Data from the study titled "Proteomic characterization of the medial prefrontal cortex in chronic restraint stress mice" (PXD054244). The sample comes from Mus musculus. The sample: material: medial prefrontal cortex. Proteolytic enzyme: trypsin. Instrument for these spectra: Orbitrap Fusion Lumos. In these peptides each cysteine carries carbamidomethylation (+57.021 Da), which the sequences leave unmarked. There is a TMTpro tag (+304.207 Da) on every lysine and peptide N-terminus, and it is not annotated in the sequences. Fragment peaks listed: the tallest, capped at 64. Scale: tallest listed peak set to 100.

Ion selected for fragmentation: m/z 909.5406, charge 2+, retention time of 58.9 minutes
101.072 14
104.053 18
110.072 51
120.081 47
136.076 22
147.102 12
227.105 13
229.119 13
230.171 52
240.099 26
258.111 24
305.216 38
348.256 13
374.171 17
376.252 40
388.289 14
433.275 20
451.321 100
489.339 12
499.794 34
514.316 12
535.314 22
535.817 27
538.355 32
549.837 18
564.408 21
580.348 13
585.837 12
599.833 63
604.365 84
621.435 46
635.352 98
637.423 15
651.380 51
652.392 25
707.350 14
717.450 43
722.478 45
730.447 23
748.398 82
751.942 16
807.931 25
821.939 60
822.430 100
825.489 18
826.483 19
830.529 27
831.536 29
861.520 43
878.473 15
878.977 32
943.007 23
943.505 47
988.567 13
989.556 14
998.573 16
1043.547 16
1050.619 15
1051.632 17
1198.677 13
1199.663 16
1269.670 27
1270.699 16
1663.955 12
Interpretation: ALDLLYGMVSK (prob. 0.99)
Modifications: only the fixed ones
Chemical formula: C71[13C]14H142N14[15N]4O22S
Calculated mass: 1817.0618 Da
Precursor mass error: +2.7 ppm
Matched intensity: 25%
Bond coverage: 10 of 10
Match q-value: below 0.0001
Protein's organism: Mus musculus
Measured neutral mass: 1817.067 Da
Residues whose order the peaks leave open: none
Labelled peaks: imm(M) at 104.053; imm(Y) at 136.076; whole tag at 305.216; a1 at 348.256; b1 at 376.252; y1 at 451.321; b2 at 489.339; y2 at 538.355; b3 at 604.365; y3 at 637.423; b4 at 717.450; y5 at 825.489; b5 at 830.529; b7 at 1050.619; b7 iso1 at 1051.632
Likely also present: QFAPIHAEAPEFIEMSVEQEILVTGIK/4 at m/z 909.50, with y2 at 564.408; b2 at 580.348; b3 at 651.380; y4 at 722.478; b5 at 861.520; b6 at 998.573